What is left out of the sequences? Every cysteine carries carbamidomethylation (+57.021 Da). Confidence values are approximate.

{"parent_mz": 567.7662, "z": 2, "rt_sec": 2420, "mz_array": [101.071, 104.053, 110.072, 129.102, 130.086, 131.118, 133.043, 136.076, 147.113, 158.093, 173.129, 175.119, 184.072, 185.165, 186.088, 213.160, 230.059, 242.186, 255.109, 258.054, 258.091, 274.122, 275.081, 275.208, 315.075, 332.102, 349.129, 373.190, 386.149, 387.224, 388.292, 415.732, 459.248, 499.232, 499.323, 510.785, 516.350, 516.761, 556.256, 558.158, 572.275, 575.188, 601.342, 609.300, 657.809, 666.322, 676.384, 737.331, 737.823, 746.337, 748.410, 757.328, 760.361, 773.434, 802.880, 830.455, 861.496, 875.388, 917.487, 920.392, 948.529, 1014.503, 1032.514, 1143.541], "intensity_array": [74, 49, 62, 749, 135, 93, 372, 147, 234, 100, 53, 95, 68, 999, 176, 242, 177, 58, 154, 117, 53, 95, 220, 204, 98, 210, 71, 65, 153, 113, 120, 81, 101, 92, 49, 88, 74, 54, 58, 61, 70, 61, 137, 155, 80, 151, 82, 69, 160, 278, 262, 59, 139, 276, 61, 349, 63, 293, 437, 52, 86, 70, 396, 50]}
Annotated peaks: y1 +R 175.119 | y6 760.361 | y7 +D 875.388 | y1-NH3 158.093 | imm M 104.053 | imm Y 136.076
First choice: MKDSSFTYR - good, 90%
Mods: none
Precursor mass error: +0.3 ppm
Intensity explained: 8%
Bond coverage: 3 of 8
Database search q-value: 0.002
Observed mass: 1133.518 Da
Probably co-isolated: VLCNGQDSGPCQLKK [z=3] - y1 147.113 | b2 213.160 | y2 275.208 | b3 373.190 | y3 388.292 | y4 516.350 | y5 676.384 | y6 773.434 | y7 830.455 | y8 917.487 | y9 1032.514

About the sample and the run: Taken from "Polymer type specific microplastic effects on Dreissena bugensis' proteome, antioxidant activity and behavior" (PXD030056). Sample from Dreissena rostriformis bugensis. Conditions of this sample: material: digestive gland. Digested with trypsin. Measured on Q Exactive HF-X.